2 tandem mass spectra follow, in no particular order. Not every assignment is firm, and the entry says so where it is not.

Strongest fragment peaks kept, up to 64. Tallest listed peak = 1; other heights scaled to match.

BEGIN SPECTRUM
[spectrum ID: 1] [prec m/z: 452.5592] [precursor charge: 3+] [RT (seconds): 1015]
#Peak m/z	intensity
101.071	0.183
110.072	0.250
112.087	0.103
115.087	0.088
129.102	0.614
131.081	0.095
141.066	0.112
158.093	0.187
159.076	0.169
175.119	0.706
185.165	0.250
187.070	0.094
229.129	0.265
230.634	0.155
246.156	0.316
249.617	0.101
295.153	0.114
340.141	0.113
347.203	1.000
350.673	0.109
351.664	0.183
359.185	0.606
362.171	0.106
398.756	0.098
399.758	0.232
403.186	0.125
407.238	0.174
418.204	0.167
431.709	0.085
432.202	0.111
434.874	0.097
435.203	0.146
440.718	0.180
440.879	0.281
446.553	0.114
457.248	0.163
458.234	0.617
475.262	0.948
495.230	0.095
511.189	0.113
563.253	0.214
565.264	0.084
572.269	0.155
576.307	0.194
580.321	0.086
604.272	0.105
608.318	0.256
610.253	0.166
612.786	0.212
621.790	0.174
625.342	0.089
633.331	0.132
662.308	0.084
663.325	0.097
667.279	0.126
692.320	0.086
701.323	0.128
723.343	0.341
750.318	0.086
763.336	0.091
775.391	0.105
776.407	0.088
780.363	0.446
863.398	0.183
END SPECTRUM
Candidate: LVH[Carbamidomethyl]SNDGTQTAR
How sure: 60%
Close rivals: [Carbamidomethyl]-LVHSNDGTQTAR (prob. 30%); something unlisted (prob. 10%)
The fragments leave the site open.
Matched peaks (best match): Q immonium at 101.071, H immonium at 110.072, R-NH3 immonium at 112.087, int GT-CO at 131.081, int GT-H2O at 141.066, y(1)-NH3 at 158.093, int GT at 159.076, y(1) at 175.119, a(2) at 185.165, y(2)-NH3 at 229.129, y(2) at 246.156, y(3) at 347.203, b(6)^2+ at 362.171, b(3) at 407.238, y(8)^2+ at 431.709, b(8)-H2O^2+ at 432.202, prec-H2O^3+ at 446.553, y(4)-H2O at 457.248, y(4)-NH3 at 458.234, y(4) at 475.262, int VH[Carbamidomethyl]SN at 495.230, int H[Carbamidomethyl]SND at 511.189, y(10)-H2O^2+ at 563.253, y(10)^2+ at 572.269, y(5) at 576.307, a(5) at 580.321, b(5) at 608.318, y(11)-H2O^2+ at 612.786, y(11)^2+ at 621.790, y(6) at 633.331, b(6) at 723.343, b(7)-NH3 at 763.336, b(7) at 780.363, b(8)-H2O at 863.398

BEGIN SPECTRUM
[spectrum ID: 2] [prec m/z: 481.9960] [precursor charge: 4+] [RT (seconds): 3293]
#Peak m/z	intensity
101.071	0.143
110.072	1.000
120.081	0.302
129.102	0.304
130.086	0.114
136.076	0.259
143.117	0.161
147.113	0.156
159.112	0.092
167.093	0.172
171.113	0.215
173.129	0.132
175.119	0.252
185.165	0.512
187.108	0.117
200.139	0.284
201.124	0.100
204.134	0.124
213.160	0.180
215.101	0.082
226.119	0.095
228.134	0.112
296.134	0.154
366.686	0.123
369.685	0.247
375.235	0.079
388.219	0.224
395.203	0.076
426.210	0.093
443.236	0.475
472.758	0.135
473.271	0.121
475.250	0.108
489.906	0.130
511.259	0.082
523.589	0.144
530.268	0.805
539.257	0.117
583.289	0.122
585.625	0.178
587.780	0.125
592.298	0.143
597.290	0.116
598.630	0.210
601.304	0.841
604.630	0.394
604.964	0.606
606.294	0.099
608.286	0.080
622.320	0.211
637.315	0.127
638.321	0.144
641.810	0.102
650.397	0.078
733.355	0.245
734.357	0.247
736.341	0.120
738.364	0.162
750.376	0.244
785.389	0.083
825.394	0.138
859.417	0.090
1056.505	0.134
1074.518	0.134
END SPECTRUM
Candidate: LGSVTH[Carbamidomethyl]VTTFSHASPGNR
How sure: 65%
Close rivals: [Carbamidomethyl]-LGSVTHVTTFSHASPGNR (prob. 25%)
The fragments leave the site open.
Matched peaks (best match): H immonium at 110.072, F immonium at 120.081, a(2) at 143.117, int SV-CO at 159.112, b(2) at 171.113, int VT-CO at 173.129, y(1) at 175.119, int SV at 187.108, int VT at 201.124, int TH[Carbamidomethyl] at 296.134, y(7)^2+ at 369.685, int VTH[Carbamidomethyl] at 395.203, y(4)-NH3 at 426.210, y(4) at 443.236, y(13)^3+ at 489.906, y(14)^3+ at 523.589, y(5) at 530.268, y(6)-H2O at 583.289, y(16)^3+ at 585.625, y(11)^2+ at 587.780, y(6) at 601.304, y(17)^3+ at 604.630, y(17)^3+ isotope at 604.964, y(12)^2+ at 637.315, y(13)^2+ at 734.357, y(7) at 738.364, y(8) at 825.394

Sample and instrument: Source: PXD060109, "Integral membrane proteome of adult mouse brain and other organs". The sample was prepared from Mus musculus. Sample details: genotype: wild type; material: bladder; extract: integral membrane fraction (carbonate-extracted); time: adult. The protease here was trypsin.